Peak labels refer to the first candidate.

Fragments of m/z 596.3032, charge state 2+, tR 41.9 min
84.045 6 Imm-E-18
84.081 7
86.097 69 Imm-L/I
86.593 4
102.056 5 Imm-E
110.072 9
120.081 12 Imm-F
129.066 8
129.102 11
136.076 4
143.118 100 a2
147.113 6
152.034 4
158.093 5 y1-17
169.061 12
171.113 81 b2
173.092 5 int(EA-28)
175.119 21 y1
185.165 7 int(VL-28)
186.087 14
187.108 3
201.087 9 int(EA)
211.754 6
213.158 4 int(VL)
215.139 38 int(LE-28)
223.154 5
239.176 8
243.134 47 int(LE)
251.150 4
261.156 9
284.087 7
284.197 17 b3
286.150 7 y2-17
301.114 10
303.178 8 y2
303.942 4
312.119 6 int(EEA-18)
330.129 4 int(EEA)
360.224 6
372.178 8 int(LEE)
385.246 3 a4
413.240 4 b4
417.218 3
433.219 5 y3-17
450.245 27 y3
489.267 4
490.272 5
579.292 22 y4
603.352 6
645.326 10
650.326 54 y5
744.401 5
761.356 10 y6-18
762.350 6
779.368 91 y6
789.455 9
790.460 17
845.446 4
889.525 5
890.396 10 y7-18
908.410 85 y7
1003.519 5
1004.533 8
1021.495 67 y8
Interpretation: AVLEEAEFQR
How sure: very high, 99%
Intensity explained: 79%
Precursor neutral mass: 1190.592 Da

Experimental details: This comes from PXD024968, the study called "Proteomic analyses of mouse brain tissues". Sample from Mus musculus. Protein digestion was performed with trypsin. MS2 spectra: HCD, acquired on Q Exactive HF.